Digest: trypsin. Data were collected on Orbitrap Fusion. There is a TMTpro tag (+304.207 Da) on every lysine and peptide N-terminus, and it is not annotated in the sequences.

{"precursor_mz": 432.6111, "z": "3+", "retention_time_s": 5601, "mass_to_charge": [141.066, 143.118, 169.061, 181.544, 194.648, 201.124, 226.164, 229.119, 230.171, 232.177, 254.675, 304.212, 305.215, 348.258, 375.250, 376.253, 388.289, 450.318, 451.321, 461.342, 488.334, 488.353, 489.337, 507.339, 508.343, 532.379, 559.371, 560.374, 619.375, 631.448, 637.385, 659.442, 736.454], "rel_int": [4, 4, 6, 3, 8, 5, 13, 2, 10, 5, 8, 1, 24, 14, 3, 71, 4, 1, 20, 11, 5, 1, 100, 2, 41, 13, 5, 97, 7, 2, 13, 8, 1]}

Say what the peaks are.
  451.321 y1
  226.164 y1²⁺
  508.343 y2
  254.675 y2²⁺
  637.385 y3
  736.454 y4
  376.253 b1
  489.337 b2
  560.374 b3
  659.442 b4
  619.375 y3-H2O
  348.258 a1
  461.342 a2
  532.379 a3
  631.448 a4
  201.124 internal-VE-CO
  229.119 internal-VE
  305.215 cleaved tag

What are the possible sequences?
ALAVEGK - high

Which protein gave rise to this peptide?
Spectrin beta chain, non-erythrocytic 1 (Sptbn1, Q62261), residues 282 to 288; it is shared, with other genes numbering 2.

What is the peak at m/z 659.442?
The peak at m/z 659.442 comes from b4, that is, the first 4 residues (ALAV), charge 1+.

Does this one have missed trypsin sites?
No missed cleavages.

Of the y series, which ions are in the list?
y1, y2, y3 and y4.